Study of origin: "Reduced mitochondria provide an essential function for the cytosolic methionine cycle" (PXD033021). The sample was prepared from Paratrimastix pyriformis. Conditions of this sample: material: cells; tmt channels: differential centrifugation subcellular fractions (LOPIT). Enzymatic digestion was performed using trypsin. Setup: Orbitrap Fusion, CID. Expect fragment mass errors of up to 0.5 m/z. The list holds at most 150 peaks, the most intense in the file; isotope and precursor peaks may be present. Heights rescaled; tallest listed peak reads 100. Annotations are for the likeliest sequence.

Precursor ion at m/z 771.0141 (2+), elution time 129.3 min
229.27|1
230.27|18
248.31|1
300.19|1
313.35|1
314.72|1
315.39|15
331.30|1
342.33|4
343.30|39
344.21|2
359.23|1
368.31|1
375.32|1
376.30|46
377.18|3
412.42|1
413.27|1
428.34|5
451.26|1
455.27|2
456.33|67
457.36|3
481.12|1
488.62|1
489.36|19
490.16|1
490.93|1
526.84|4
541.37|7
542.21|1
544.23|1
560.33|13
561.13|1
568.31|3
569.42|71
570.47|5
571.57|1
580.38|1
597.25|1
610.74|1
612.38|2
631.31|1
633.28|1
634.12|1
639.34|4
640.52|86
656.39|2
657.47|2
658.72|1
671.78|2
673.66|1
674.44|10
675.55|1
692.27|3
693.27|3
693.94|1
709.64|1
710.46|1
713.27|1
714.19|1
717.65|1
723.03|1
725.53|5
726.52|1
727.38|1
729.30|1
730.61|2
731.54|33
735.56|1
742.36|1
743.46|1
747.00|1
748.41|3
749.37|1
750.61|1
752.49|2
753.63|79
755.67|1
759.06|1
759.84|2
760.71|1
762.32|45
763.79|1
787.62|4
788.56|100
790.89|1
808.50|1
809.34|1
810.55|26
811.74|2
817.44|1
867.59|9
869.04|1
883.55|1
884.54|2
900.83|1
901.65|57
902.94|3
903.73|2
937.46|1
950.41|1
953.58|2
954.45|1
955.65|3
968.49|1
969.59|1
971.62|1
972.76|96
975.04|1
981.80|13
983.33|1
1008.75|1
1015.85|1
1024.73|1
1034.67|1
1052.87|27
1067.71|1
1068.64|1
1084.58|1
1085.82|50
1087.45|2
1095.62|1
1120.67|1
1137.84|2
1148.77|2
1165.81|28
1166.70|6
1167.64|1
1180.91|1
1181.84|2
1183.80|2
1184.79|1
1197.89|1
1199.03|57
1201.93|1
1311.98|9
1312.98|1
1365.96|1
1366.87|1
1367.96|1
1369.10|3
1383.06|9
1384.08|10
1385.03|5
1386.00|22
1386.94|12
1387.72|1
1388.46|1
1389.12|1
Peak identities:
a1: 315.39
b1: 343.30
y1: 376.30
y1 isotope: 377.18
a2: 428.34
b2: 456.33
b2 isotope: 457.36
y2: 489.36
a3: 541.37
y3: 560.33
b3: 569.42
b3 isotope: 570.47
a4: 612.38
b4: 640.52
y4-NH3: 657.47
y4: 674.44
y4 isotope: 675.55
a5: 725.53
y5: 731.54
b5: 753.63
parent-H2O^2: 762.32
y6: 788.56
b6: 810.55
b6 isotope: 811.74
b7: 867.59
y7-NH3: 884.54
y7: 901.65
y8-NH3: 955.65
y8: 972.76
b8: 981.80
b9: 1052.87
y9: 1085.82
a10: 1137.84
b10: 1165.81
b10 isotope: 1166.70
y10: 1199.03
ID: [TMT6plex]-ILIALGGNAIK[TMT6plex]
Probability correct: 99%
Also possible: n/a
Modifications: a TMT 6/10/11-plex tag on the N-terminus and a TMT 6/10/11-plex tag on K11
Calculated mass: 1540.0118 Da
Precursor mass error: +1.2 ppm
Explained intensity: 83%
Bond coverage: 10 of 10
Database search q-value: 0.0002
From protein: Carbamate kinase (PAPYR_6208, A0ABQ8UFR7)
Location: 3-13
Neutral mass: 1540.014 Da
Residues whose order the peaks leave open: none